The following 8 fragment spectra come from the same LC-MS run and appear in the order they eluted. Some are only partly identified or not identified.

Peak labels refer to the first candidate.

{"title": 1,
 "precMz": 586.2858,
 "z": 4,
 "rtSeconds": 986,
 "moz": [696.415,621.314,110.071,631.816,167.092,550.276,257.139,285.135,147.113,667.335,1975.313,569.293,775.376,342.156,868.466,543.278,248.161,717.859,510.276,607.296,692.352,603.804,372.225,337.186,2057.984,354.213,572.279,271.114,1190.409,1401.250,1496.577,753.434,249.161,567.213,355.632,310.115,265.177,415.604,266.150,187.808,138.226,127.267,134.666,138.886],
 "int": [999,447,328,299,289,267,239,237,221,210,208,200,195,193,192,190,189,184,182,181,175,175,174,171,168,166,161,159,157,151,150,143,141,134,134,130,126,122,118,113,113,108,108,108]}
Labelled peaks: imm. H (110.071), y1 (147.113), a2 (257.139), int. PPA (266.150), b2 (285.135), int. HD[+57.0215] (310.115), int. PPAA (337.186), y4-18 (354.213), y4 (372.225), b5 (550.276), b6 (621.314), y12^2 (631.816), y13^2 (667.335), b7 (692.352), y7 (696.415), y14^2 (717.859), y15^2 (775.376), y8 (868.466), y21 (2057.984)
Peptide candidates:
#1 HFPPAAATDTAADAHD[+57.0215]PARPGAK (tentative)
#2 HFPPAAATDTAAD[+57.0215]AHDPARPGAK (speculative)

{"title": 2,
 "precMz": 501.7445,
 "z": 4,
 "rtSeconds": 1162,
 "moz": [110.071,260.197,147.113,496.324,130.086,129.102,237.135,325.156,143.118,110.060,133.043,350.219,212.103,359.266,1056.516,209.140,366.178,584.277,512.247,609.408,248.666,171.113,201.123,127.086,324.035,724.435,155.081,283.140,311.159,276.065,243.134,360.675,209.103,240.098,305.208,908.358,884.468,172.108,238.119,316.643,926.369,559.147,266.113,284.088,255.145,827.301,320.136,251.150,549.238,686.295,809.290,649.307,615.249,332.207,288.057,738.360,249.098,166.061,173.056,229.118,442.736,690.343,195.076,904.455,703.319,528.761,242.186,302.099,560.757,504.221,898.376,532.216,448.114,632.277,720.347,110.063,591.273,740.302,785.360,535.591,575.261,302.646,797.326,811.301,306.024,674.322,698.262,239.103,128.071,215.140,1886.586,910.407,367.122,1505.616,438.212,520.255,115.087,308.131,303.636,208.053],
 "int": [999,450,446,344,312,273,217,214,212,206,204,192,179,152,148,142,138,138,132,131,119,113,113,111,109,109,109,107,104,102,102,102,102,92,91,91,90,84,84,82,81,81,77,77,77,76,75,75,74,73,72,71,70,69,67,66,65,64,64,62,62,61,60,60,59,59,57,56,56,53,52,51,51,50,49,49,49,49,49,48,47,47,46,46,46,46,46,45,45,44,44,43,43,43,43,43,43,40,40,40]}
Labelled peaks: imm. H (110.071), a1 (127.086), y1-18 (129.102), y1-17 (130.086), imm. C(cam) (133.043), int. AV-28 (143.118), y1 (147.113), b1 (155.081), int. AV (171.113), int. GD (173.056), int. VE-28 (201.123), int. HA (209.103), int. HV-28 (209.140), int. VE (229.118), int. HV (237.135), y2-18 (242.186), y4^2 (248.666), int. IH (251.150), a2 (255.145), y2 (260.197), b2-17 (266.113), int. DC[+57.0215] (276.065), b2 (283.140), int. EGD-18 (284.088), int. EGD (302.099), y5^2 (305.208), b5-17^2 (316.643), b5^2 (325.156), int. IHV (350.219), y3 (359.266), b6^2 (360.675), b3-18 (366.178), int. TQHA (438.212), y7^2 (442.736), int. GDC[+57.0215]D (448.114), y4 (496.324), b4 (512.247), y9^2 (528.761), b14^3 (549.238), b10^2 (560.757), y10-18^2 (584.277), y5 (609.408), b5-17 (632.277), b5 (649.307), b6-17 (703.319), b6 (720.347), y6 (724.435), y7 (884.468), y9 (1056.516)
Peptide candidates:
#1 [+26.0157]-QQTQHAVEGDC[+57.0215]DIHVLK (good)
Explained intensity: 69%
Cleavages seen: 13 of 16
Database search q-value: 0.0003
Organism: Bos taurus
Stretches of unproven order: T3-Q4, V7-E8, G9-D10

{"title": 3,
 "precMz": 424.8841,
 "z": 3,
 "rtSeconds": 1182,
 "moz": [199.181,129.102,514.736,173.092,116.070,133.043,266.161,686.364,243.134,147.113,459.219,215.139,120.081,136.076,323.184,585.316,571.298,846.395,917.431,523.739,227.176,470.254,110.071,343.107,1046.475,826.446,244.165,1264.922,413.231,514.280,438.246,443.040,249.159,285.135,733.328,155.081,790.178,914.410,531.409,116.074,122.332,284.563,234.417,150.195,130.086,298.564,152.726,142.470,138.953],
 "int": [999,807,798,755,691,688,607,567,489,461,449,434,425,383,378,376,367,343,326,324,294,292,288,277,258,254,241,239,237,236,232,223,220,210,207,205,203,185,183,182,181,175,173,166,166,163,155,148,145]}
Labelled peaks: imm. H (110.071), y1 (116.070), imm. F (120.081), imm. C(cam) (133.043), a2 (199.181), b2 (227.176), y2 (244.165), y3 (438.246), y7^2 (459.219), int. FH[+57.0215]K (470.254), y8-18^2 (514.736), y8^2 (523.739), int. TFH[+57.0215]K (571.298), y4 (585.316), y5 (686.364), y6 (846.395), y7 (917.431), y8 (1046.475)
Peptide candidates:
#1 LLEAC[+57.0215]TFH[+57.0215]KP (fair)

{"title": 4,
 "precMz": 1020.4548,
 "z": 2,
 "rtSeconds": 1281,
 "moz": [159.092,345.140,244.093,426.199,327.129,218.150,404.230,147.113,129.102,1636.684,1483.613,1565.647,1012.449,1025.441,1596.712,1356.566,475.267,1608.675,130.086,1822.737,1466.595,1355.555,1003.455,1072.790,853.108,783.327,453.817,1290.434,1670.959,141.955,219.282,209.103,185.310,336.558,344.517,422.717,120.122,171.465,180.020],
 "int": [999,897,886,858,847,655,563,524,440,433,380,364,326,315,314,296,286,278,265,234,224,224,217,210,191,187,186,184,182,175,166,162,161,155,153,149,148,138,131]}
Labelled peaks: y1-18 (129.102), y1-17 (130.086), y1 (147.113), imm. W (159.092), y2 (218.150), b2 (244.093), b3-18 (327.129), b3 (345.140), y3 (404.230), b4-18 (426.199), y4 (475.267), y9 (1025.441), y12 (1355.555), y12 iso1 (1356.566), y13-17 (1466.595), y13 (1483.613), b14 (1565.647), y14 (1596.712), b15 (1636.684)
Peptide candidates:
#1 DQTVIQNTDGNNNEAWAK, carrying a sodium ion in place of a proton (+21.982 Da) at an undetermined site (good)
Organism: Bos taurus

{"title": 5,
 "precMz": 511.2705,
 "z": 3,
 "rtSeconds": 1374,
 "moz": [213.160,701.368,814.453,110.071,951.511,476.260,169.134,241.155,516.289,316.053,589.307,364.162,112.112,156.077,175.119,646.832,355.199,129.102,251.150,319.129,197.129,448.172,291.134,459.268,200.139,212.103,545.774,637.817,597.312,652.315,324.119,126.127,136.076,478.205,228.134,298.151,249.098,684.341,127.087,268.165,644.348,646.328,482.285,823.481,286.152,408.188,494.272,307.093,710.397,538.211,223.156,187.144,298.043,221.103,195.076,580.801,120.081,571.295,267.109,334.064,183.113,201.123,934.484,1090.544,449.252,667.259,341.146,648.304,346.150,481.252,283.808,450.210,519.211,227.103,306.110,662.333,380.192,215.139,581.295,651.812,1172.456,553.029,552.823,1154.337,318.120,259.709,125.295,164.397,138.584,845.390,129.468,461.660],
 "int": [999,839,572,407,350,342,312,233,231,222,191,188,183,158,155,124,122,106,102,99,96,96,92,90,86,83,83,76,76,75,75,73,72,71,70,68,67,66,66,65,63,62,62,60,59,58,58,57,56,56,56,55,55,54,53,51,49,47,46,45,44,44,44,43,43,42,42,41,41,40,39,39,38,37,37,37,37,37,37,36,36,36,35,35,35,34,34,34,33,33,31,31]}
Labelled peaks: imm. H (110.071), y1 (175.119), int. LN-28 (200.139), int. NP (212.103), a2 (213.160), int. HL-28 (223.156), int. PE (227.103), int. LN (228.134), b2 (241.155), int. EH-18 (249.098), int. HL (251.150), int. EH (267.109), y2-17 (286.152), int. NPE (341.146), int. PEH-18 (346.150), b3 (355.199), int. PEH (364.162), int. EHL (380.192), y4 (459.268), y9^2 (476.260), int. NPEH (478.205), y5 (516.289), b5 (581.295), y11^2 (589.307), y12-17^2 (637.817), y6 (644.348), y12^2 (646.328), y7-17 (684.341), y7 (701.368), y8 (814.453), y9-17 (934.484), y9 (951.511)
Peptide candidates:
#1 [+26.0157]-TLNPEHLGQGGVQR (good)
Explained intensity: 60%
Cleavages seen: 9 of 13
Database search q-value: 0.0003
Organism: Bos taurus
Stretches of unproven order: T1-L2, P4-E5, G11-Q13

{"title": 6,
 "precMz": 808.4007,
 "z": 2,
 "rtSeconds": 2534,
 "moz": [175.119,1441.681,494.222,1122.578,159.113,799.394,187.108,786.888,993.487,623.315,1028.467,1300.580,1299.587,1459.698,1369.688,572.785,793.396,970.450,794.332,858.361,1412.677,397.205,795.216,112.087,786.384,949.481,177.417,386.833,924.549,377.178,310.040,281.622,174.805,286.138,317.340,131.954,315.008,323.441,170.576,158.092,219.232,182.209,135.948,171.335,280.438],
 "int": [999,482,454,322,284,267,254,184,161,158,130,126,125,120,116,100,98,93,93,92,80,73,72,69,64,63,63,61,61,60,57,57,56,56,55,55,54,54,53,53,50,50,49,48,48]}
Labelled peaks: imm. R-17 (112.087), y1-17 (158.092), a2 (159.113), y1 (175.119), b2 (187.108), y3 (377.178), b5 (494.222), y5 (623.315), parent-18^2 (799.394), b10 (993.487), y10 (1122.578), y12-17 (1299.587), y12-17 iso1 (1300.580), y13-17 (1412.677), b14 (1441.681)
Peptide candidates:
#1 SVLGDVGITEVFSDR with a sodium ion in place of a proton (+21.982 Da) (unlocalised) (tentative)

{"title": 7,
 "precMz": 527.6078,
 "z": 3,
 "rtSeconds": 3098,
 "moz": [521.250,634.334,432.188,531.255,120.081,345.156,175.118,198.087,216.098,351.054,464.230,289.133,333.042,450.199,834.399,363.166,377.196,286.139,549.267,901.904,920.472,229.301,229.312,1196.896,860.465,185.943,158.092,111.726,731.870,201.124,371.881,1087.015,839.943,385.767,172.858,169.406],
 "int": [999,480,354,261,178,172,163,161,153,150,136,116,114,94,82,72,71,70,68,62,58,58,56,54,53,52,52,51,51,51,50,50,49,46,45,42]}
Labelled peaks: imm. F (120.081), y1-17 (158.092), y1 (175.118), b2-18 (198.087), b2 (216.098), int. LGD (286.139), y2-17 (289.133), b3-18 (345.156), b3 (363.166), y3 (377.196), b4-18 (432.188), b4 (450.199), y4 (464.230), y5 (521.250), b5-18 (531.255), b5 (549.267), y6 (634.334), b8 (834.399)
Peptide candidates:
#1 [+57.0215]-ASFSVLGDILGSAMR (fair)

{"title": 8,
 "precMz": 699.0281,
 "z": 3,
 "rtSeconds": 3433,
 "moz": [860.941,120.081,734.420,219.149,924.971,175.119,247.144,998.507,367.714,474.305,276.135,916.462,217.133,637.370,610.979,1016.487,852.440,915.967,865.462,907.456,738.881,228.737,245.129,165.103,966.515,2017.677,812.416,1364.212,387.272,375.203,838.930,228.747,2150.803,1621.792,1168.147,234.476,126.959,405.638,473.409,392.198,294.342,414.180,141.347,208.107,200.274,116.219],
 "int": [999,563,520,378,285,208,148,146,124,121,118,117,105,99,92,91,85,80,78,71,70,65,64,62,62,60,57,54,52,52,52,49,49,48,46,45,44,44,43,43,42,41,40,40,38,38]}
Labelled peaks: imm. F (120.081), y1 (175.119), int. PF-28 (217.133), a2 (219.149), int. PF (245.129), b2 (247.144), int. FQ (276.135), y6^2 (367.714), b3 (375.203), y3 (387.272), int. PFF (392.198), y4 (474.305), y5 (637.370), y6 (734.420), y12^2 (738.881), y13^2 (812.416), y14^2 (860.941), b7 (865.462), y15-18^2 (915.967), y15-17^2 (916.462), y15^2 (924.971), y8 (966.515), y16^2 (998.507), b8 (1016.487)
Peptide candidates:
#1 VFQPFFVELTMPYSVIR + a sodium ion in place of a proton (+21.982 Da) (site open) (good)
Organism: Bos taurus

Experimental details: Taxonomy: Homo sapiens. The study asks how silencing of the surface molecule CD99 changes the proteome of Ewing sarcoma cells and their extracellular vesicles. Stable CD99-silenced (shRNA) and scrambled-control TC-71 cells were compared by label-free proteomics. This deposit holds the vesicle runs: two variants, each with two biological replicates injected twice. Experimental condition: strain: TC-71; material: extracellular vesicles from cell culture medium; health: Ewing sarcoma; medium: IMDM with 10% vesicle-depleted fetal bovine serum; time: 24 h conditioning; extract: RIPA lysate, tryptic digest. The protein sample was treated with trypsin for digestion. The experiment used Q Exactive as its mass spectrometer.